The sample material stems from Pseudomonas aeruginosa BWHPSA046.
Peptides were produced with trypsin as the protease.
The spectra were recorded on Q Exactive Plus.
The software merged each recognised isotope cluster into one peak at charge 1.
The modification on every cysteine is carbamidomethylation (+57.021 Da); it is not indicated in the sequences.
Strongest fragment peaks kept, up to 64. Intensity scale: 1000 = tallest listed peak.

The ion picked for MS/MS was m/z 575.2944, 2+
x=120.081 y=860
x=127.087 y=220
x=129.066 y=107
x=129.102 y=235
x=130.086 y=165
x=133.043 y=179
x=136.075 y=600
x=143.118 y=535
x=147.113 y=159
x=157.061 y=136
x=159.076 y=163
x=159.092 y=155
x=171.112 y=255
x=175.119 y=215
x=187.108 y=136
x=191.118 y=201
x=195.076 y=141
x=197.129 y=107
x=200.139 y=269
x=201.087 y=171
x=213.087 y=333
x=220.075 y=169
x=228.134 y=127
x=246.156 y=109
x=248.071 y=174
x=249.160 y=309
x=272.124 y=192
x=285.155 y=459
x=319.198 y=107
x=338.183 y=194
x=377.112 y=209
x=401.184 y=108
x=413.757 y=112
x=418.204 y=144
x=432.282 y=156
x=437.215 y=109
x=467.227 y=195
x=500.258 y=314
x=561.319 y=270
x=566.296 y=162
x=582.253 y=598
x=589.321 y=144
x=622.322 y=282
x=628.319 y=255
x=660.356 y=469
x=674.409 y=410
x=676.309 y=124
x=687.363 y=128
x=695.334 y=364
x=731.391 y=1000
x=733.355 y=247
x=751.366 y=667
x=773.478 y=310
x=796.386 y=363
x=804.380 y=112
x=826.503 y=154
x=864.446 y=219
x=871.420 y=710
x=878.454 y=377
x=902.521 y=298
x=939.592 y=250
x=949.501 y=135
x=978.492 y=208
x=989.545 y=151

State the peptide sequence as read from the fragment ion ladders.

In neutral form, the 2+ precursor at m/z 575.2944 has a mass of 1148.574 Da.

y series from the C-terminal end, starting value H2O + H+ (19.018):
y1 147.113: +128.095 = K
y3 319.198: +172.085 = a gap consistent with A + T
y4 432.282: +113.084 = L/I
y5 561.319: +129.037 = E
y6 674.409: +113.090 = L/I
y7 773.478: +99.069 = V
y8 902.521: +129.043 = E
y9 989.545: +87.024 = S
The gap from the last y ion to the whole peptide (MH+) is 160.04, which corresponds to C(+57.02)

For the b series, read from the N-terminus and start from a proton (1.007):
b2 248.071: +247.064 = a gap consistent with C(+57.02) + S
b3 377.112: +129.041 = E

Reading, N- to C-terminus: CSEVLEL{172.085}K (unresolved stretches are given as masses). Mass does not tell L from I, so L stands for either.

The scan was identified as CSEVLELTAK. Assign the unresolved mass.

The gap of 172.085 is TA, calculated 172.085.
The whole peptide comes to 1148.575 Da, against 1148.574 measured.

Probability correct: 0.99
Annotation: y1-H2O (129.102); y1-NH3 (130.086); a1 (133.043); y1 (147.113); y2-H2O (200.139); a2 (220.075); b2 (248.071); y3 (319.198); b3 (377.112); y4 (432.282); y5 (561.319); precursor-H2O++ (566.296); y6 (674.409); y7 (773.478); y8 (902.521); y9 (989.545)